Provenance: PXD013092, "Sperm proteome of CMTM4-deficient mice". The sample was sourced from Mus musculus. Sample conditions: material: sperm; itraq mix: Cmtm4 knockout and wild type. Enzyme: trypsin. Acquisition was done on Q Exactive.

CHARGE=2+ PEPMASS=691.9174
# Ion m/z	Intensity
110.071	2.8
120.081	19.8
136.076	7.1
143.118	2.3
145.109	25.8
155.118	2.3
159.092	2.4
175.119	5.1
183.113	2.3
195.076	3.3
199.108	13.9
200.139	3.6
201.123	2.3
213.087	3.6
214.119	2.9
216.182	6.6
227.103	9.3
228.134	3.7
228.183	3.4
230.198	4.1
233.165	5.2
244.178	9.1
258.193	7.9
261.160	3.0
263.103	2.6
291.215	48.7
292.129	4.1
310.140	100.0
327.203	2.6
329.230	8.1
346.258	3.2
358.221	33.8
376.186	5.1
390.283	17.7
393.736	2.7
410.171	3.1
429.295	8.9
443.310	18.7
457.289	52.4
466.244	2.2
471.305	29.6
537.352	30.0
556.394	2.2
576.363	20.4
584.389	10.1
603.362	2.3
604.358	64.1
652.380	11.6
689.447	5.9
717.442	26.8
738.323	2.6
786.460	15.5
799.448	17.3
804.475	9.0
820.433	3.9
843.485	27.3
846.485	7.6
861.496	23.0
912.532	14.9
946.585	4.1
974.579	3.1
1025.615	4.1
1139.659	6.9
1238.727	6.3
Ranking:
- [iTRAQ4plex]-VNILFDFVK[iTRAQ4plex]	confident
Share of listed intensity explained: 40%; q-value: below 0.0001; Protein: Eukaryotic translation initiation factor 5 (Eif5, P59325); Residues: 238-246; Observed mass: 1381.820 Da; Order not shown by the fragments: none
Peak assignments:
291.215: y1 +K[iTRAQ4plex]
390.283: y2 +V
537.352: y3 +F
652.380: y4 +D
799.448: y5 +F
912.532: y6 +L
1025.615: y7 +I
1139.659: y8 +N
244.178: b1 +[iTRAQ4plex]-V
358.221: b2 +N
471.305: b3 +I
584.389: b4 +L
846.485: b6 +FD
216.182: a1
443.310: a3
556.394: a4
376.186: int. LFD
410.171: int. FDF
120.081: imm(F)
145.109: cleaved tag